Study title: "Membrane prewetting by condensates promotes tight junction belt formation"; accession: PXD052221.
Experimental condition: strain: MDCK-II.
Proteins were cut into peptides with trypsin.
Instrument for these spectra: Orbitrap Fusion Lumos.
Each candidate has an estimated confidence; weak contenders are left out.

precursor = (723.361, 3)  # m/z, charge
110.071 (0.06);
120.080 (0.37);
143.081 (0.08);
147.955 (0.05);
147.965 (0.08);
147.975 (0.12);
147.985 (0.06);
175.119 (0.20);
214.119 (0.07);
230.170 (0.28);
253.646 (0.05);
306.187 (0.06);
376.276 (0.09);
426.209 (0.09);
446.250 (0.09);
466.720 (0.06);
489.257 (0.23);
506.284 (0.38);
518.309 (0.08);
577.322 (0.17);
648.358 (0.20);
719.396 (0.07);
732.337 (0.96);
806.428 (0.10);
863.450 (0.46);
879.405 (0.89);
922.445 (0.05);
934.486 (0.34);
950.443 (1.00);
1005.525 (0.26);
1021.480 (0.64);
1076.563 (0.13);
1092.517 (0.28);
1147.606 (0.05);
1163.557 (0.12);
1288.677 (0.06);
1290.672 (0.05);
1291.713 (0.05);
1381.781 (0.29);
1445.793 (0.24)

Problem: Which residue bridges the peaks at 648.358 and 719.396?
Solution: A residue mass of 71.037, that of alanine (A), matches the observed gap of 71.038.

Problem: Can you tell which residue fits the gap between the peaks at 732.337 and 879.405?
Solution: Taking the difference yields 147.068, in agreement with phenylalanine (F), residue mass 147.068.

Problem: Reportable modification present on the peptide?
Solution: Yes, it is modified: a TMT 6/10/11-plex tag on the N-terminus.

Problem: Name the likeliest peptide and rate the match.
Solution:
1) [TMT6plex]-DGTGGDFAAAAAAGSAAAPPHR | firm, 99%

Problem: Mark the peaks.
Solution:
- y1, 175.119
- y4, 506.284
- y4(2+), 253.646
- y5, 577.322
- y6, 648.358
- y7, 719.396
- y8, 806.428
- y9, 863.450
- y10, 934.486
- y11, 1005.525
- y12, 1076.563
- y13, 1147.606
- b6, 732.337
- b7, 879.405
- b8, 950.443
- b9, 1021.480
- b10, 1092.517
- b11, 1163.557
- y4-NH3, 489.257
- a8, 922.445
- internal AA, 143.081
- internal AAA, 214.119
- imm H, 110.071
- imm F, 120.080
- cleaved tag, 230.170